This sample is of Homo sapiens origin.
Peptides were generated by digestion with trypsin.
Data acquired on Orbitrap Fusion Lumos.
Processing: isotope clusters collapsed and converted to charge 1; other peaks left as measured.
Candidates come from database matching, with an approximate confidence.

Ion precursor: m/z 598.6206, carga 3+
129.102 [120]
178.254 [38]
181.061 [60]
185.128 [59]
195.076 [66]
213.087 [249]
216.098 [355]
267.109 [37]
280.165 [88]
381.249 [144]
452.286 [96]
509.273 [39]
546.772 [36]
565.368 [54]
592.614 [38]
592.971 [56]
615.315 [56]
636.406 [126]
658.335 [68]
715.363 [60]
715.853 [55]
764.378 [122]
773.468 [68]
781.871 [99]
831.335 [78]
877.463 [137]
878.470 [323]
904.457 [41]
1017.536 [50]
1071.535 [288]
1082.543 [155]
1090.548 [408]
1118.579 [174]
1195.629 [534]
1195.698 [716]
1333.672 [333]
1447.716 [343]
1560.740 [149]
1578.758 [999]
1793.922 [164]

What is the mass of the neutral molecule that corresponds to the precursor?
That works out to 1792.840 Da: (m/z − 1.00728) × 3.

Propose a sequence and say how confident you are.
- SQMNSQTEDHALAPVR[+10.0083], probability 99%

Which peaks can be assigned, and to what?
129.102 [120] ?
178.254 [38] ?
181.061 [60] ?
185.128 [59] y1
195.076 [66] ?
213.087 [249] ?
216.098 [355] b2
267.109 [37] ?
280.165 [88] ?
381.249 [144] y3
452.286 [96] y4
509.273 [39] y9++
546.772 [36] ?
565.368 [54] y5
592.614 [38] p-H2O+++
592.971 [56] ?
615.315 [56] y11-NH3++
636.406 [126] y6
658.335 [68] y12-H2O++
715.363 [60] y13-H2O++
715.853 [55] y13-NH3++
764.378 [122] ?
773.468 [68] y7
781.871 [99] ?
831.335 [78] ?
877.463 [137] ?
878.470 [323] ?
904.457 [41] ?
1017.536 [50] y9
1071.535 [288] ?
1082.543 [155] ?
1090.548 [408] ?
1118.579 [174] y10
1195.629 [534] ?
1195.698 [716] ?
1333.672 [333] y12
1447.716 [343] y13
1560.740 [149] y14-H2O
1578.758 [999] y14
1793.922 [164] ?

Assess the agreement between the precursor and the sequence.
Taking 598.6207 as the calculated m/z, the error equals -0.1 ppm.

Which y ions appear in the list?
y1, y3, y4, y5, y6, y7, y9, y10, y12, y13 and y14.

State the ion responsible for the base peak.
m/z 1578.758 is identified as y14, representing the last 14 residues (MNSQTEDHALAPVR), charge 1+.